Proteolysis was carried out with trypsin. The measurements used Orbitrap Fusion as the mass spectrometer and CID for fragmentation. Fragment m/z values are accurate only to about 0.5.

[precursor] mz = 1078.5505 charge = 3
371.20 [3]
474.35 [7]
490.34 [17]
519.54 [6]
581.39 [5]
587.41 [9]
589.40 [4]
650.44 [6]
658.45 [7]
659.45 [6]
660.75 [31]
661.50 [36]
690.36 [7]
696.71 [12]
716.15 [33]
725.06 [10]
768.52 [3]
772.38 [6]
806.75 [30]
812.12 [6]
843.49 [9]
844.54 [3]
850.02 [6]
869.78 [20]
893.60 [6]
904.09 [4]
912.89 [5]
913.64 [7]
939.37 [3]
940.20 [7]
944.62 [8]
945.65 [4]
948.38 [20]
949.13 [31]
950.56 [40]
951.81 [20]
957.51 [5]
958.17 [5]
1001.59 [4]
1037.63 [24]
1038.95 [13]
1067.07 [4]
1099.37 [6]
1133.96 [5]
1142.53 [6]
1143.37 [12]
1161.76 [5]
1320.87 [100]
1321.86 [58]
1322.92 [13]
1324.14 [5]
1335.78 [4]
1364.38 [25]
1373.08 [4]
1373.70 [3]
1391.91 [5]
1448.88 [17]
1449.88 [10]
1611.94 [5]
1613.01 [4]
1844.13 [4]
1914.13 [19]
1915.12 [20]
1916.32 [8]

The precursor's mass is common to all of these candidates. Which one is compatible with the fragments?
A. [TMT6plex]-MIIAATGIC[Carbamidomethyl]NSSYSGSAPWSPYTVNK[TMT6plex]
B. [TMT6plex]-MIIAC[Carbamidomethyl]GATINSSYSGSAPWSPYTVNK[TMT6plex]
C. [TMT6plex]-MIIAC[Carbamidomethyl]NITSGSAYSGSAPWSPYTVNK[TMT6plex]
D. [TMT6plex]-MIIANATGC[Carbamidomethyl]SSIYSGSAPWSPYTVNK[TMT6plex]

Option D. For the b and y ions, the match counts are 20 for A, 20 for B, 20 for C and 26 for D.

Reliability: 0.99
Fragment annotation:
490.34	y2 +NK[TMT6plex]
589.40	y3 +V
690.36	y4 +T
950.56	y6 +PY
1037.63	y7 +S
519.54	y7^2
1320.87	y9 +PW
660.75	y9^2
1391.91	y10 +A
696.71	y10^2
768.52	y12^2 +GS
812.12	y13^2 +S
893.60	y14^2 +Y
474.35	b2 +[TMT6plex]-MI
587.41	b3 +I
658.45	b4 +A
772.38	b5 +N
843.49	b6 +A
944.62	b7 +T
1001.59	b8 +G
1161.76	b9 +C[Carbamidomethyl]
1335.78	b11 +SS
1448.88	b12 +I
725.06	b12^2
1611.94	b13 +Y
806.75	b13^2
850.02	b14^2 +S
1914.13	b17 +GSA
957.51	b17^2
1142.53	b20^2 +PWS
1373.70	y10-H2O
869.78	b15-H2O^2
912.89	b16-H2O^2
948.38	b17-H2O^2
844.54	b6 M+1
945.65	b7 M+1
1321.86	y9 M+1
1449.88	b12 M+1
1613.01	b13 M+1
1915.12	b17 M+1